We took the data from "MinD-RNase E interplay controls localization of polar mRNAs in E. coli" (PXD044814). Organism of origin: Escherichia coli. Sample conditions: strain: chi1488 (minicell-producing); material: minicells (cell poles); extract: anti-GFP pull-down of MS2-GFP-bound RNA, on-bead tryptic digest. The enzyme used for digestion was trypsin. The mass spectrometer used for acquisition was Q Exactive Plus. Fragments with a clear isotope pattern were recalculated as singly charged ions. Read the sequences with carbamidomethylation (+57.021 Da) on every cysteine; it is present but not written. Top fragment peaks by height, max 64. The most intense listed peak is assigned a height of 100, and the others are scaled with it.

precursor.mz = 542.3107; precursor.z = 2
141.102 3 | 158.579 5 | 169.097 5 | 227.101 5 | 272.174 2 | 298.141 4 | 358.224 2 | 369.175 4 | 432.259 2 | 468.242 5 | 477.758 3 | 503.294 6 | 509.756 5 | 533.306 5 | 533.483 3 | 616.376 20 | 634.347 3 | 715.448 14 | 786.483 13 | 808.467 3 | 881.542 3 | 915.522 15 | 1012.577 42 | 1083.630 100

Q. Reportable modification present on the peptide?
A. No, there is none to report.

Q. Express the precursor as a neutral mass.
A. It comes to 1082.607 Da, via (m/z − 1.00728) × 2.

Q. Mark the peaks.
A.
y3 432.259
y4 503.294
y5 616.376
y6 715.448
y6 2+ 358.224
y7 786.483
y8 915.522
y9 1012.577
b2 169.097
b3 298.141
b4 369.175
b5 468.242
b7-H2O 634.347
a2 141.102
precursor-H2O 2+ 533.306
internal PE 227.101

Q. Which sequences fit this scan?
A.
1. APEAVIAKER - almost certain

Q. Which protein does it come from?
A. Valine--tRNA ligase (valS, Q8XCB3), residues 919 to 928.

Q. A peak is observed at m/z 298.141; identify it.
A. The identity of the m/z 298.141 peak is b3: the first 3 residues (APE), charge 1+.

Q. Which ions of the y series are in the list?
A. y3, y4, y5, y6, y7, y8 and y9.

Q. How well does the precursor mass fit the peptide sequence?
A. m/z calculated: 542.3115. Resulting error: -1.4 ppm.